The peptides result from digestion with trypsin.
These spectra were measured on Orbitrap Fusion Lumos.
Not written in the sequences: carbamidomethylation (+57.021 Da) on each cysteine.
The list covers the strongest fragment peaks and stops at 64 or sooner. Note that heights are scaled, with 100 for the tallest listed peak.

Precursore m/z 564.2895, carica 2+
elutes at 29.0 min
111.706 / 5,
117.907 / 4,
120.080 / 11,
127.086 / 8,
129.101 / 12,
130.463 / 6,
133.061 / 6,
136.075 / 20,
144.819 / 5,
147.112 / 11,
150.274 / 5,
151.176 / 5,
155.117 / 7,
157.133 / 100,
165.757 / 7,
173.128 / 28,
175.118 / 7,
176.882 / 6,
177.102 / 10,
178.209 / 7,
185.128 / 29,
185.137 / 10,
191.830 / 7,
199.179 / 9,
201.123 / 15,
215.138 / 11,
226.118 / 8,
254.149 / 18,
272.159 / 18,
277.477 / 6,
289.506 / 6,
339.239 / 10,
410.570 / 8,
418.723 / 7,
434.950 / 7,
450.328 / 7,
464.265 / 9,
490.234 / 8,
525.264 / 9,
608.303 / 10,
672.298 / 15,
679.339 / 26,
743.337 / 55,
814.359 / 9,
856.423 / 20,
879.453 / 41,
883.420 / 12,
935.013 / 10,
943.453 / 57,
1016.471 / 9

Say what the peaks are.
y1 +K 147.112 | y4 +QSY 525.264 | y5 +M(+15.99) 672.298 | y6 +A 743.337 | y7 +L 856.423 | y8 +S 943.453 | b2 +AL 185.128 | b3 +S 272.159 | y1-H2O 129.101 | y5-CH4SO 608.303 | y6-CH4SO 679.339 | y8-CH4SO 879.453 | b3-H2O 254.149 | a2 157.133 | int. LS-CO 173.128 | int. LS 201.123 | imm(Y) 136.075

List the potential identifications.
ALSLAM(+15.99)QSYK, secure

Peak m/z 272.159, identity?
What appears at m/z 272.159 is b3, namely the first 3 residues (ALS), charge 1+.

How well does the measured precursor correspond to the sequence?
The error is -4.3 ppm relative to the theoretical m/z of 564.2919.

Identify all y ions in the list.
y1, y4, y5, y6, y7 and y8.